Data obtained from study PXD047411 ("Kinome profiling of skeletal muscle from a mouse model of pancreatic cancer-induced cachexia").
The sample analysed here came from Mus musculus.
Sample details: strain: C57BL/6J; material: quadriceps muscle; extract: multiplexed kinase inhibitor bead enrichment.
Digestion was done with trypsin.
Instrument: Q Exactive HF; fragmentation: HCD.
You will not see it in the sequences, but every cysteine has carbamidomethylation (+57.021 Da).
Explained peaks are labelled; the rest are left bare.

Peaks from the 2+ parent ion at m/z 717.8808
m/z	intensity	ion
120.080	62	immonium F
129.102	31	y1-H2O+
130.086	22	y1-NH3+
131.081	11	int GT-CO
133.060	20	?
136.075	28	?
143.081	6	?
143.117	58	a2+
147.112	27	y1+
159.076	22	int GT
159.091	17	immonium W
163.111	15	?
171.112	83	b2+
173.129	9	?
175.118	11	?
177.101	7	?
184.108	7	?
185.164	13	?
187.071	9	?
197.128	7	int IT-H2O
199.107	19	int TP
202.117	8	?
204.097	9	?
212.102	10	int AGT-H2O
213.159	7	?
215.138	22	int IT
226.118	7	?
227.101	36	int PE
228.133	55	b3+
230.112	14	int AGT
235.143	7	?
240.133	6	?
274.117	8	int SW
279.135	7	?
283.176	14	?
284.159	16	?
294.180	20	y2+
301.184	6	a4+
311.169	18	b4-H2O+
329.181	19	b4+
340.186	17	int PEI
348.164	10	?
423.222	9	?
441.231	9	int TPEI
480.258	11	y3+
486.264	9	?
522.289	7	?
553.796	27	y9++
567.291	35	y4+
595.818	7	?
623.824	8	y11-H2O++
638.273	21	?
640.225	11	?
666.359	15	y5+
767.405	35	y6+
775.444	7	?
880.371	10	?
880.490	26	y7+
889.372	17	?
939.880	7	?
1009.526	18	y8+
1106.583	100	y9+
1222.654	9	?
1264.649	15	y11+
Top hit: VAGTPEITVSWFK
Confidence: near certain
Molecular formula: C68H103N15O19 | Theoretical neutral mass: 1433.7555 Da | Error: -5.9 ppm | Intensity explained: 73% | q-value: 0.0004 | From protein: Titin (Ttn, A2ASS6) | Neutral mass: 1433.747 Da | Specificity: one end was not made by the enzyme | Residues the ladder does not order: V1-A2